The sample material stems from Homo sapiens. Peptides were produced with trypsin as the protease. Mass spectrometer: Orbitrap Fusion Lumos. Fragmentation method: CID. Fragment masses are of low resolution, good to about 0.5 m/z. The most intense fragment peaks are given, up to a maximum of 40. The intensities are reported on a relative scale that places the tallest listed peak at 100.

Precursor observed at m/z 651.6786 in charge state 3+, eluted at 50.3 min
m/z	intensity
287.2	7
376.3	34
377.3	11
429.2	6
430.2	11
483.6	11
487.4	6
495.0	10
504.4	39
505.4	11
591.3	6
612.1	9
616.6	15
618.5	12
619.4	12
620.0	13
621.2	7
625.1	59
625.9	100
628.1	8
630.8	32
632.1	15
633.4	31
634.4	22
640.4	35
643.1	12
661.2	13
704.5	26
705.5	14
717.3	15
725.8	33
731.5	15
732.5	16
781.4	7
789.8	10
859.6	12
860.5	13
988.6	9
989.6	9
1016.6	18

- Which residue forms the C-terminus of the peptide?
  Lysine, i.e. K.

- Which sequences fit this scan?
  (+229.16)-M(+15.99)IQIQENM(+15.99)AEQK(+229.16)
Conf.: confident, 99%

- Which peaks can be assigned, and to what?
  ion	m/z
y1	376.3
y2	504.4
y3	633.4
y4	704.5
y6++	483.6
y8++	612.1
y10++	732.5
b3	618.5
b4	731.5
b5	859.6
b6	988.6
b6++	495.0
b8++	625.1
b9++	661.2
b10++	725.8
b11++	789.8
y2-NH3	487.4
y2 isotope	505.4
y4 isotope	705.5

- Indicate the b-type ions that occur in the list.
  b3, b4, b5, b6, b8, b9, b10 and b11.

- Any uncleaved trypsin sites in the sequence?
  No.

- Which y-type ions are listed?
  y1, y2, y3, y4, y6, y8 and y10.

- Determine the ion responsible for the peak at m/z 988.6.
  Ion b6 is the peak at m/z 988.6: the first 6 residues (MIQIQE), charge 1+.